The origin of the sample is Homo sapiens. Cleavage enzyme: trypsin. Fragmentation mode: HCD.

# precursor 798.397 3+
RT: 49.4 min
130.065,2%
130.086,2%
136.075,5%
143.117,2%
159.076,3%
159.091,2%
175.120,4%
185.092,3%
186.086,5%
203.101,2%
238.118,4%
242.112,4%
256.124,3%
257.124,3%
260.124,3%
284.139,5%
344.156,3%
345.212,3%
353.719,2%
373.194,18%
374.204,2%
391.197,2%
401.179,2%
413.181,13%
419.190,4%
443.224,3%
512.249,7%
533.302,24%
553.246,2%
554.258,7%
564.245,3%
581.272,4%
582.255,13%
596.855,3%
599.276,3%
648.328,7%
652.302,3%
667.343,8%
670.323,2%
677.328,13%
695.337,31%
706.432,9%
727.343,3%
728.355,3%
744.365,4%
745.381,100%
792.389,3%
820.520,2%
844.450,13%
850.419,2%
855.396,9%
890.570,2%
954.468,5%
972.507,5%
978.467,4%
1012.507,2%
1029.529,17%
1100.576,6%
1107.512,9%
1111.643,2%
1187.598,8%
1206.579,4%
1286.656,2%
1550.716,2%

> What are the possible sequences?
PGTYYLPWEVSAGQVPDGSTLR
Certainty: 99%
Next best: none close

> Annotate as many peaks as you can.
136.075: imm Y; 159.076: internal-GT; 159.091: imm W; 175.120: y1; 186.086: internal-GQ; 238.118: b3-H2O; 257.124: internal-AGQ; 284.139: internal-PW; 344.156: internal-SAGQ; 373.194: y7++; 374.204: internal-YLP; 391.197: a4; 401.179: b4-H2O; 413.181: internal-PWE; 419.190: b4; 512.249: internal-PWEV; 533.302: y5; 554.258: a5; 564.245: b5-H2O; 582.255: b5; 599.276: internal-PWEVS; 648.328: y6; 667.343: a6; 677.328: b6-H2O; 695.337: b6; 728.355: y7-NH3; 745.381: y7; 792.389: b7; 844.450: y8; 972.507: y9; 978.467: b8; 1012.507: y10-NH3; 1029.529: y10; 1107.512: b9; 1187.598: y12; 1206.579: b10; 1286.656: y13